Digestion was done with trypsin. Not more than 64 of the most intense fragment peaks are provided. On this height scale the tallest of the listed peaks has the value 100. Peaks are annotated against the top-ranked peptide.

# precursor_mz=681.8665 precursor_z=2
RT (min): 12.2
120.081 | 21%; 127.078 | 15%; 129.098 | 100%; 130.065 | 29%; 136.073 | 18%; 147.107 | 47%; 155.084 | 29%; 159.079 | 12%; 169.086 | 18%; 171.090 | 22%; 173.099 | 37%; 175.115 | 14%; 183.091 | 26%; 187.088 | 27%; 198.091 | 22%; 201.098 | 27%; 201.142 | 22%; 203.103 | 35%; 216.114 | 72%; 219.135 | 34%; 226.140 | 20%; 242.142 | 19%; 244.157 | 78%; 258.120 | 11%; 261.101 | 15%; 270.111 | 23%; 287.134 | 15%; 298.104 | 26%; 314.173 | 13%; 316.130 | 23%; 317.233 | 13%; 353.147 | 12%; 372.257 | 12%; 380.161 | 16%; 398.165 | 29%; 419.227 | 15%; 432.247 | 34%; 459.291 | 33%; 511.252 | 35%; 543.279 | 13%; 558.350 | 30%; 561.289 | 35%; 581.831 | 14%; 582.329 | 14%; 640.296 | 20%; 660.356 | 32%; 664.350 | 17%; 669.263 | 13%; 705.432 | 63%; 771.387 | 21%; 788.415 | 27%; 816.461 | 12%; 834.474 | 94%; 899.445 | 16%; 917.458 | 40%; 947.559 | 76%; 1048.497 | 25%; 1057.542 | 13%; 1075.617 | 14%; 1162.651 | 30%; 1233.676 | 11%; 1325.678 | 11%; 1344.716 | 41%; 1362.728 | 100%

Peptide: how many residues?
It contains 12 residues.

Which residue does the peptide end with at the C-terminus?
Lysine [K].

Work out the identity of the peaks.
1362.73 prec | 834.47 y(7) | 947.56 y(8) | 705.43 y(6) | 511.25 b(5)-H2O | 459.29 y(4) | 1162.65 y(10) | 398.17 b(4)-H2O | 270.11 b(3)-H2O | 120.08 imm. F | 640.30 b(6)-H2O | 287.13 int ASQ | 582.33 y(10)++ 13C | 1075.62 y(9) | 581.83 y(10)++ | 372.26 y(3) | 816.46 y(7)-H2O | 1233.68 y(11)

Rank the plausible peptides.
EASQLEFVSKPK [99%]

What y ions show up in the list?
y3, y4, y6, y7, y8, y9, y10 and y11.

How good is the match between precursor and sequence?
Error -0.5 ppm vs. calculated m/z 681.8668.